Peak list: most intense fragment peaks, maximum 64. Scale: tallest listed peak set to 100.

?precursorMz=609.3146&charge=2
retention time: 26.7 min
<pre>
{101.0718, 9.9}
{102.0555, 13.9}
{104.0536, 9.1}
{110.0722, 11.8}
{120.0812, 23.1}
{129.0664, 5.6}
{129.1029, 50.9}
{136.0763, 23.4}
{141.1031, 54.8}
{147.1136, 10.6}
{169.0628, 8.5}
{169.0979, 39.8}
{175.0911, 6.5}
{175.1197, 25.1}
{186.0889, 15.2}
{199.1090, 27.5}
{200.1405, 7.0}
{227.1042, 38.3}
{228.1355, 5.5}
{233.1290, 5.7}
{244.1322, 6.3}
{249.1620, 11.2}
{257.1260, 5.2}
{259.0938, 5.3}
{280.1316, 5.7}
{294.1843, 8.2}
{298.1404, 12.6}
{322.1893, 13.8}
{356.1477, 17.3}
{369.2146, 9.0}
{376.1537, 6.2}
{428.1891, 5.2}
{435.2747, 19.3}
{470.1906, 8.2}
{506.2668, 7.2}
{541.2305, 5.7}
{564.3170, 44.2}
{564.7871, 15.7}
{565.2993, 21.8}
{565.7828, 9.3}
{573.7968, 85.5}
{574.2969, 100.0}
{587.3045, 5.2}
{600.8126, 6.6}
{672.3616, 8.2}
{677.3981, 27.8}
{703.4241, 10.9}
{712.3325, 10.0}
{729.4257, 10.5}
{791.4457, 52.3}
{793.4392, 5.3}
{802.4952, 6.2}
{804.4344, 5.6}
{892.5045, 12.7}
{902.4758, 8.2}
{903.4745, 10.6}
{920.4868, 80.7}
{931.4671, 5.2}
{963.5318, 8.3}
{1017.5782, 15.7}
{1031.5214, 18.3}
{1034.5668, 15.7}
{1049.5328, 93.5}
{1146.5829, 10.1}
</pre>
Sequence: APEENLELFR
Conf.: confident
Other candidates: none
Calculated monoisotopic mass: 1216.6088 Da | Error: +4.8 ppm | Explained intensity: 69% | Bond coverage: 9 of 9 | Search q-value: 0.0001 | Organism: Acididesulfobacillus acetoxydans | Measured neutral mass: 1216.615 Da | Order not fixed by the main ion series: none
Annotated peaks:
imm. E 102.0555
imm. F 120.0812
a(2) 141.1031
b(2) 169.0979
y(1) 175.1197
int(PE-28) 199.1090
int(NL-28) 200.1405
int(PE) 227.1042
int(NL) 228.1355
int(EE) 259.0938
b(3)-18 280.1316
b(3) 298.1404
y(2) 322.1893
int(PEE) 356.1477
y(3) 435.2747
int(PEEN) 470.1906
b(5) 541.2305
y(4) 564.3170
y(9)-18^2 564.7871
y(9)^2 573.7968
y(9)^2 isotope 574.2969
y(5) 677.3981
y(6) 791.4457
y(7)-18 902.4758
y(7) 920.4868
y(8)-18 1031.5214
y(8) 1049.5328
y(9) 1146.5829

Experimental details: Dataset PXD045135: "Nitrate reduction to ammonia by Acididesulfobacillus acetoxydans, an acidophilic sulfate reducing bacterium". Organism: Acididesulfobacillus acetoxydans. Sample details: strain: DSM 29876; material: cells; medium: anoxic basal medium with glycerol and yeast extract; time: mid-exponential phase; treatment: sulfate as electron acceptor (20 mM sulfate). The peptides come from proteins digested with trypsin. Tandem mass spectra were obtained on Orbitrap Exploris 480 by means of HCD fragmentation.